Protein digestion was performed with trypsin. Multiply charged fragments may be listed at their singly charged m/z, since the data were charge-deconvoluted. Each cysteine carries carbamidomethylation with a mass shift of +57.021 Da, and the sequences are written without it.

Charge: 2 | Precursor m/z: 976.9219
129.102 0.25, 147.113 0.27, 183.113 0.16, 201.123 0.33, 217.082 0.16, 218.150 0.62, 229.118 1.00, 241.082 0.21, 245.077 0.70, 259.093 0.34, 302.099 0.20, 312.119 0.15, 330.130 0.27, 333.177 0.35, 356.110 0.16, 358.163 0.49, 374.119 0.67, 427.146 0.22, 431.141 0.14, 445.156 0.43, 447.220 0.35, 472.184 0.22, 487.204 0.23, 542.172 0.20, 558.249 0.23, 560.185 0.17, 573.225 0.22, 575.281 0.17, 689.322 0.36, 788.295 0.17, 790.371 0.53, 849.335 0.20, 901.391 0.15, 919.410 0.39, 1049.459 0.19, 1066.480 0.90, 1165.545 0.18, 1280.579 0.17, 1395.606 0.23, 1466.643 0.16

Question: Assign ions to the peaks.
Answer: 147.113: y1; 218.150: y2; 333.177: y3; 447.220: y4; 575.281: y5; 689.322: y6; 790.371: y7; 919.410: y8; 1066.480: y9; 1165.545: y10; 1280.579: y11; 1395.606: y12; 1466.643: y13; 229.118: b2; 358.163: b3; 487.204: b4; 788.295: b7; 129.102: y1-H2O; 1049.459: y9-NH3; 201.123: a2; 217.082: int(DE-CO); 241.082: int(EE-H2O); 245.077: int(DE); 259.093: int(EE); 302.099: int(ADD); 312.119: int(EEA-H2O); 330.130: int(EEA); 356.110: int(DEE-H2O); 374.119: int(DEE); 431.141: int(EADD); 445.156: int(DEEA)

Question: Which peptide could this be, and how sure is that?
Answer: IDEEADDVFETNQNN(deam)AK [high, 98%]

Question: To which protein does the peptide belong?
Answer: receptor protein-tyrosine kinase (LOC118263406, A0A9R0EAV7, Spodoptera frugiperda), residues 1334 to 1350; it is shared, with other genes numbering 1.

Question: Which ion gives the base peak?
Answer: m/z: 229.118 | Ion: b2 | Description: the first 2 residues (ID), charge 1+

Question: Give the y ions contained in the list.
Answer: y1, y2, y3, y4, y5, y6, y7, y8, y9, y10, y11, y12 and y13.

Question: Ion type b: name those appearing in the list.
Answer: b2, b3, b4 and b7.